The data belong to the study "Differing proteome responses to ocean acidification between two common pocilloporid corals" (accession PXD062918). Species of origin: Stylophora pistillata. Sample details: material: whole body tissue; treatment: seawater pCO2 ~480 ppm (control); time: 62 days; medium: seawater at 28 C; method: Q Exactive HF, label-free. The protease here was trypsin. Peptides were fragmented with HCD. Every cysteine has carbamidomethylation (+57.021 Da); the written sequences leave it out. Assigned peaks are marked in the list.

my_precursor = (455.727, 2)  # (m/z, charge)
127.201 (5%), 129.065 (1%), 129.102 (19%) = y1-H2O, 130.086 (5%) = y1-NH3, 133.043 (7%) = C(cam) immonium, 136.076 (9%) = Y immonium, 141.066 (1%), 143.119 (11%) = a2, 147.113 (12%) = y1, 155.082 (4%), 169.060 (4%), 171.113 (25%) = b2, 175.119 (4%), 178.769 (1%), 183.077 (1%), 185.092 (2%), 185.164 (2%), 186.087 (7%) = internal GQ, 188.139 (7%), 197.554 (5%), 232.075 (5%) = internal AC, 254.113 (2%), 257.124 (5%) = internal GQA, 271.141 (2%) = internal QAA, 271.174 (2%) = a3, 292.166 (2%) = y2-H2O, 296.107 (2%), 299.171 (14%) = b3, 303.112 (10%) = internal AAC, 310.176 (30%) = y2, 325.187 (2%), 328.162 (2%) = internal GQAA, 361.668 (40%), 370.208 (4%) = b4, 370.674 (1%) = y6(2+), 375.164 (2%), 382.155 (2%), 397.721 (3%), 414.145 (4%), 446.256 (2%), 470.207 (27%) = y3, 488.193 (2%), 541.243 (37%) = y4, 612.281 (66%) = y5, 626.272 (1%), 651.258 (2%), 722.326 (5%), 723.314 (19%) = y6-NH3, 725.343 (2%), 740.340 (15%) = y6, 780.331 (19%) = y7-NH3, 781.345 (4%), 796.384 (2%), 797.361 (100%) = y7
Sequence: LGQAACYK (confidence 0.99)
PTMs: only the fixed ones | Molecular formula: C39H63N11O12S | Monoisotopic mass: 909.4378 Da | Explained intensity: 80% | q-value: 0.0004 | Observed mass: 909.439 Da | Order not fixed by the main ion series: none